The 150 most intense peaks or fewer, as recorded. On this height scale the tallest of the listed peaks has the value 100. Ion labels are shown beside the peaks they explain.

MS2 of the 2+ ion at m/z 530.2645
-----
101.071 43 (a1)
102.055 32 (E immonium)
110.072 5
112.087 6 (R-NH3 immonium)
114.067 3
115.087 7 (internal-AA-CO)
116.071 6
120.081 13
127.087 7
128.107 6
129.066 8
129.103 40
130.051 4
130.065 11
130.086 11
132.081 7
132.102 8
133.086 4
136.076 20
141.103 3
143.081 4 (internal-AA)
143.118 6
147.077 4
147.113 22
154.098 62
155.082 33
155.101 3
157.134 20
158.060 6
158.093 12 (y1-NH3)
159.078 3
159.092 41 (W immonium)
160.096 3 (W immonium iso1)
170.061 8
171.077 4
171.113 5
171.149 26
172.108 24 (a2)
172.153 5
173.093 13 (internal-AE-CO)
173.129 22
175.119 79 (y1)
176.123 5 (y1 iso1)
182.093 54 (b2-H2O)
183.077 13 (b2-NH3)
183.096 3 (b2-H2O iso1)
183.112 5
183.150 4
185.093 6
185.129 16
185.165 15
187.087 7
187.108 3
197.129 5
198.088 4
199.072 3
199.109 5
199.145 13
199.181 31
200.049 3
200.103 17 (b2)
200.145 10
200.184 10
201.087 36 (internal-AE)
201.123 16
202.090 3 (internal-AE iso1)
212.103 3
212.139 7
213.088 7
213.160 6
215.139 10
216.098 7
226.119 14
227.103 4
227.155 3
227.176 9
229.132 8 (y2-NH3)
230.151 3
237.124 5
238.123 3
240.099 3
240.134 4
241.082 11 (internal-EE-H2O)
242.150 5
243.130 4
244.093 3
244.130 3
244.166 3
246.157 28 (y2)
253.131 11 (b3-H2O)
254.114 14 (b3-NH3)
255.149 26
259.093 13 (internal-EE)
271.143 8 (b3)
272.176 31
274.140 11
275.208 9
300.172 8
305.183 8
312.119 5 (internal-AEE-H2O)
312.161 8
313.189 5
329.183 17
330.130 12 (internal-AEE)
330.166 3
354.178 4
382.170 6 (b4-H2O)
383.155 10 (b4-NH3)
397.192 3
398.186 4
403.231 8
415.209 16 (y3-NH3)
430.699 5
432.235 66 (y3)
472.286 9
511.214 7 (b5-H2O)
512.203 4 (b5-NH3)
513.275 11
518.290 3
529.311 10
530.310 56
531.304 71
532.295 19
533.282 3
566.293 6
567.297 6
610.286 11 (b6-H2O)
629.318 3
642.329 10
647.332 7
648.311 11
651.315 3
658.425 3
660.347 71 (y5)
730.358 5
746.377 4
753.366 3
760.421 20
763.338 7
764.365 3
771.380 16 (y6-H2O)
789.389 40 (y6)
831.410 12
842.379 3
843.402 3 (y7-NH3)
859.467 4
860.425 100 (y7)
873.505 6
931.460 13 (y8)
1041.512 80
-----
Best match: QAAEEVWAR
Reliability: 0.99
Other contenders: -
Modifications: none; Theoretical neutral mass: 1058.5145 Da; Mass error: -0.1 ppm; Taxon: Homo sapiens; Neutral mass: 1058.514 Da; Order taken from the database: E5-V6

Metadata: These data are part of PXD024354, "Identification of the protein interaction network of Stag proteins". Species sampled: Homo sapiens. The study maps chromatin-bound STAG1 (SA1) interaction partners in HCT116 cells with and without acute auxin-induced RAD21 (cohesin) degradation. SA1 immunoprecipitations from untreated, auxin-treated, control siRNA and SA1 siRNA cells, plus IgG mock pulldowns, were compared by label-free quantification in three biological replicates. Sample conditions: strain: HCT116 RAD21-mAID-mClover OsTIR1; material: chromatin-bound protein immunoprecipitate. Proteins were cut into peptides with trypsin. Measurements were performed with Q Exactive as the instrument. Peaks come from MaxQuant's processed lists, in which most multiply charged fragments are given as 1+.